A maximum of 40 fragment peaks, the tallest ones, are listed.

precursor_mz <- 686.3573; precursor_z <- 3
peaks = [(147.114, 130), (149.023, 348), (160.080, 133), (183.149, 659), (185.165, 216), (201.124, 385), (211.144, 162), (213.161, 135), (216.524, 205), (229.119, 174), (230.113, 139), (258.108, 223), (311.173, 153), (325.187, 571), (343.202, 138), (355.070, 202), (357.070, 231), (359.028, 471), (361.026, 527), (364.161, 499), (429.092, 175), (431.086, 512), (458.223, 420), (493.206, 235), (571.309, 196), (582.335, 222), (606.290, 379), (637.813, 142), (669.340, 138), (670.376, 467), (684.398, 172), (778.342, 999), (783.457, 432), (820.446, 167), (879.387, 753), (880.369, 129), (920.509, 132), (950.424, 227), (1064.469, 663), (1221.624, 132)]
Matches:
  VTQEVLLPLNATGDIEGC[+57.0215]K	near certain
Molecular formula: C88H149N23O31S | Monoisotopic mass: 2056.0511 Da | Error: -0.5 ppm | Share of listed intensity explained: 66% | Observed mass: 2056.050 Da | Order not shown by the fragments: V1-T2, Q3-E4, V5-L6, P8-L9, G13-D14, G17-C18
Peak identities: 147.11 = y1 | 183.15 = internal LP-CO | 185.17 = internal VL-CO | 201.12 = b2 | 211.14 = internal LP | 213.16 = internal VL | 229.12 = internal EV | 230.11 = internal TQ | 258.11 = internal QE | 311.17 = b3-H2O | 325.19 = internal PLN | 364.16 = y3 | 458.22 = b4 | 493.21 = y4 | 606.29 = y5 | 637.81 = y12^2 | 670.38 = b6 | 778.34 = y7 | 783.46 = b7 | 879.39 = y8 | 950.42 = y9 | 1064.47 = y10

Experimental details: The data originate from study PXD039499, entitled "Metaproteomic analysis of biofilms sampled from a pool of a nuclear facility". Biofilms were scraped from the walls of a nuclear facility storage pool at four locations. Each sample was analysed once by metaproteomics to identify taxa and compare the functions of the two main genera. Sample details: organism: biofilm bacterial community (Sphingomonas, Caulobacter, Acidovorax); material: biofilm scraped from pool wall; setting: storage pool for radioactive materials in a nuclear facility. Proteins were subjected to digestion with trypsin. For these measurements the instrument was Q Exactive HF.